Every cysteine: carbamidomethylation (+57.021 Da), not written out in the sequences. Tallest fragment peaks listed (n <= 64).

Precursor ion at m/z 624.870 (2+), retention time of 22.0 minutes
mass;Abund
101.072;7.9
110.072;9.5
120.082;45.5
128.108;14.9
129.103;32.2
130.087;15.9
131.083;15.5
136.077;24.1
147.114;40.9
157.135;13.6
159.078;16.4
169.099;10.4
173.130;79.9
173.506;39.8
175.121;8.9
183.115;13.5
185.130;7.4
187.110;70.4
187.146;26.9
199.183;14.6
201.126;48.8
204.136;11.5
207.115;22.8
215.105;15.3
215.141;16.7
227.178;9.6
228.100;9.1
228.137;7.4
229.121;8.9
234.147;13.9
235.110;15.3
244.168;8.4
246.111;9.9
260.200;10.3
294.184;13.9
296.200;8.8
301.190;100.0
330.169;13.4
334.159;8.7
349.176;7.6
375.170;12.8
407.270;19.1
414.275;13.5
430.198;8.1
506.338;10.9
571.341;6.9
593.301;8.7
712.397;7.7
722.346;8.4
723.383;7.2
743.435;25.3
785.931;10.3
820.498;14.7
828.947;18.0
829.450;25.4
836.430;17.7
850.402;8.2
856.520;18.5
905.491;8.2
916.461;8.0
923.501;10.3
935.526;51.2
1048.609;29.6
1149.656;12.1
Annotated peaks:
  147.11 y1 +K
  260.20 y2 +I
  407.27 y3 +F
  506.34 y4 +V
  820.50 y7 +SNI
  935.53 y8 +D
  1048.61 y9 +I
  1149.66 y10 +T
  201.13 b2 +VT
  129.10 y1-H2O
  130.09 y1-NH3
  183.12 b2-H2O
  296.20 b3-H2O
  173.13 a2
  330.17 int TID
  430.20 int IDSN
  120.08 Imm-F
Peptide: VTIDSNIVFIK
Estimated confidence: 99%
Modified residues: none
Calculated mass: 1247.7125 Da
Matched intensity: 37%
Cleavages seen: 8 of 10
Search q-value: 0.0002
Taxon: Saccharomyces cerevisiae
Measured neutral mass: 1247.725 Da
Order not fixed by the main ion series: S5-I7

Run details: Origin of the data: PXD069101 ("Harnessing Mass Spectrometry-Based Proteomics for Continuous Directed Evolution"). Biological source: Saccharomyces cerevisiae. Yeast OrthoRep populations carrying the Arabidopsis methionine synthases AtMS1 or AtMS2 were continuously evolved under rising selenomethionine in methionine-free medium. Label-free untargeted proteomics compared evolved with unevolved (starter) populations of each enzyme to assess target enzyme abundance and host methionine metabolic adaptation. Recorded for this sample: method: nano C18 LC, Orbitrap Fusion DDA, label-free. Proteins were digested with trypsin. Tandem mass spectra were obtained by HCD.